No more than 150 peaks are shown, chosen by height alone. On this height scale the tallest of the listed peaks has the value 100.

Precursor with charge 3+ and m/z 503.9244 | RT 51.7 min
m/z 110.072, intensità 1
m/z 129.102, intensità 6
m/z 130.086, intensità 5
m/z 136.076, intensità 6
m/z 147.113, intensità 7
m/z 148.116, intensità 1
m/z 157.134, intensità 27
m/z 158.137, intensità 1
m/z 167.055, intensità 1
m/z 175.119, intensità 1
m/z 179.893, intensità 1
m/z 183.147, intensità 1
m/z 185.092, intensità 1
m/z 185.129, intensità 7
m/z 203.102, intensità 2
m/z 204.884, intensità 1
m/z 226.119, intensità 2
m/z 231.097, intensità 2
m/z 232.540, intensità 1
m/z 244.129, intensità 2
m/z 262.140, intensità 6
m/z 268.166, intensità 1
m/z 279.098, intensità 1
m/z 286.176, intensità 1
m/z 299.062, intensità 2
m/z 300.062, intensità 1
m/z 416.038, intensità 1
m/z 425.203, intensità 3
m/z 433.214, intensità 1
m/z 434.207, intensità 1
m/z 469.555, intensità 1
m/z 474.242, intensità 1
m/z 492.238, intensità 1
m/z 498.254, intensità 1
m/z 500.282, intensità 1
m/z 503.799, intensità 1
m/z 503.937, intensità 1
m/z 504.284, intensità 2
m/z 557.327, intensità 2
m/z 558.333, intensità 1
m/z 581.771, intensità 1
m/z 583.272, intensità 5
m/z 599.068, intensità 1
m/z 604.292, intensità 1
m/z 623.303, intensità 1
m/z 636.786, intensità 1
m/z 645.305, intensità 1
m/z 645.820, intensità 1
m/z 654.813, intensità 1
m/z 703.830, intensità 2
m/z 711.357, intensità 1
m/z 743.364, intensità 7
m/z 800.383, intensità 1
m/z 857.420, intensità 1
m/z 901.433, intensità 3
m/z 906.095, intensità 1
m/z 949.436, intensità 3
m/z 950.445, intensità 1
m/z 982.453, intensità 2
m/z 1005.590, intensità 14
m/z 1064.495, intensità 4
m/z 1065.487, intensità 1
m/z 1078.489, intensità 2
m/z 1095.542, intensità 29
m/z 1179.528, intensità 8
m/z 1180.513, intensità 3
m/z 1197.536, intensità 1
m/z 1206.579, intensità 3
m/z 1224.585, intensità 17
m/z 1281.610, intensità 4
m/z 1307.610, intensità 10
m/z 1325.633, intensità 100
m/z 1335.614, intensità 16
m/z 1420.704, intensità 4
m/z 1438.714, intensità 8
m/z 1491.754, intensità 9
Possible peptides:
1) ALTELRQDGTYDK, 99%
Theoretical neutral mass: 1508.7471 Da
Bonds covered: 9 of 12
Order taken from the database: R6-D8, G9-T10
Matched peaks: 1325.63 y11 | 1095.54 y9 | 157.13 a2 | 1224.59 y10 | 1438.71 y12 | 147.11 y1 | 185.13 b2 | 129.10 y1-H2O | 262.14 y2 | 136.08 immonium Y | 583.27 y5 | 130.09 y1-NH3 | 1420.70 y12-H2O | 1206.58 y10-H2O | 425.20 y3 | 982.45 y8 | 231.10 internal TE | 203.10 internal TE-CO | 244.13 y2-H2O | 500.28 internal TELR | 279.10 internal YD | 654.81 y11-NH3²⁺ | 286.18 b3 | 268.17 b3-H2O | 148.12 y1 isotope | 158.14 a2 isotope

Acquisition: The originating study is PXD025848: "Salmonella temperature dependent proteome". The sample originates from Salmonella enterica subsp. enterica serovar Typhimurium str. 14028S. Sample details: strain: 14028s (NCTC 12023); genotype: wild type; material: whole cell lysate; treatment: growth temperature 20 °C; medium: LB medium. enzyme=trypsin. For these measurements the instrument was Q Exactive.